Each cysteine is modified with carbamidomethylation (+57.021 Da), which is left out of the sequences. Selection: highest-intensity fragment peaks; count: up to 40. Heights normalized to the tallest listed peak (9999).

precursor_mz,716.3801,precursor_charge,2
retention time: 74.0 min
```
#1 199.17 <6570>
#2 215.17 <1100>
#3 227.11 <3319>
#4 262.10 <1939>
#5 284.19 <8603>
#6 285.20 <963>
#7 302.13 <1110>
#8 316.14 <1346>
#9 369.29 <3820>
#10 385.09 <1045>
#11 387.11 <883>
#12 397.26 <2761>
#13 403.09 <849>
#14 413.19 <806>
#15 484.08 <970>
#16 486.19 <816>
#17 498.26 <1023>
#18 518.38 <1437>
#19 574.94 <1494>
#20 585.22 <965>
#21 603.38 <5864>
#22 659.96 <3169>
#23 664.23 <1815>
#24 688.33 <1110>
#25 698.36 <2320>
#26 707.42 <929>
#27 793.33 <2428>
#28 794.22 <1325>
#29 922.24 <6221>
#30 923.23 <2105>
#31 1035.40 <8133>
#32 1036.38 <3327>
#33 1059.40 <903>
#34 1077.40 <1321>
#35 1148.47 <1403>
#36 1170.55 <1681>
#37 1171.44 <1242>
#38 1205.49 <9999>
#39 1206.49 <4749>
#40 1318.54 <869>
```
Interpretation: LLGLLEEMRDDK - 99%
Modified residues: none | Molecular formula: C61H106N16O21S | Explained intensity: 83% | Protein match: Myosin-2 (MYH2, Q9UKX2) | Residues: 775-786 | Taxon: Homo sapiens | Precursor neutral mass: 1430.746 Da | Peptide ends: one end was not made by the enzyme | Stretches of unproven order: M8-D10, D11-K12
Assignments:
- 199.17: a2
- 227.11: b2
- 262.10: y2
- 284.19: b3
- 369.29: a4
- 397.26: b4
- 518.38: y8++
- 574.94: y9++
- 603.38: y10++
- 659.96: y11++
- 664.23: y5
- 707.42: parent-H2O++
- 793.33: y6
- 794.22: y6 iso1
- 922.24: y7
- 923.23: y7 iso1
- 1035.40: y8
- 1036.38: y8 iso1
- 1148.47: y9
- 1170.55: b10
- 1171.44: b10 iso1
- 1205.49: y10
- 1206.49: y10 iso1
- 1318.54: y11

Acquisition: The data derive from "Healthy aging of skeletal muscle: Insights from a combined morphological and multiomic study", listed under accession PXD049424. Biological source: Homo sapiens. Recorded for this sample: material: skeletal muscle biopsy; clinical group: healthy (no neuromuscular disorder); extract: whole tissue protein lysate, tryptic digest. Cleavage enzyme: trypsin. MS2 spectra: HCD, acquired on Orbitrap Fusion Lumos. The fragment scans are low resolution (about ±0.5 m/z).